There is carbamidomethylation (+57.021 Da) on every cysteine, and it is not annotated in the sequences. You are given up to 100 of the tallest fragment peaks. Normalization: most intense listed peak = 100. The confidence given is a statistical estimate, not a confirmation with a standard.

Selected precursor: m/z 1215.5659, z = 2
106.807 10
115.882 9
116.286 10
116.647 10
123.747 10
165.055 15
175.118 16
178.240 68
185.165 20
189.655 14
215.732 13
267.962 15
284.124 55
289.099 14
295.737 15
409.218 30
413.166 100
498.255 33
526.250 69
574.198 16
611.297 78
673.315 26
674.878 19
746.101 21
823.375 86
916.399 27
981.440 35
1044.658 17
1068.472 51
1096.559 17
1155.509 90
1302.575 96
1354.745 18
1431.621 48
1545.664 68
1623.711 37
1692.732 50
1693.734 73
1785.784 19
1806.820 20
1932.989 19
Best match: IVPADEIFNEFSSGTPDAMAYR
Confidence: 99%
Close rivals: none
Modified residues: none; Molecular formula: C108H160N26O36S; Calculated monoisotopic mass: 2429.1209 Da; Share of listed intensity explained: 68%; Order taken from the database: I1-I7, G14-T15, P16-D17, A18-M19, A20-Y21
Interpreted peaks: 175.12 y1, 185.17 a2, 284.12 PAD internal, 409.22 y3, 413.17 PADE internal, 526.25 PADEI internal, 611.30 y5, 673.32 PADEIF internal, 823.38 y7, 981.44 y9, 1068.47 y10, 1155.51 y11, 1302.58 y12, 1431.62 y13, 1545.66 y14, 1692.73 y15, 1693.73 y15 isotope

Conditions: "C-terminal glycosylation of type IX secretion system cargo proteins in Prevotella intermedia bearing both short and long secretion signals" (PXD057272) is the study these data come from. Species of origin: Prevotella intermedia ATCC 25611 = DSM 20706. Conditions of this sample: strain: ATCC 25611; medium: brain-heart infusion and tryptic soy broth with hemin, vitamin K and cysteine; time: 24 h growth. Digestion of the proteins employed trypsin. Acquisition: HCD on Orbitrap Fusion Lumos.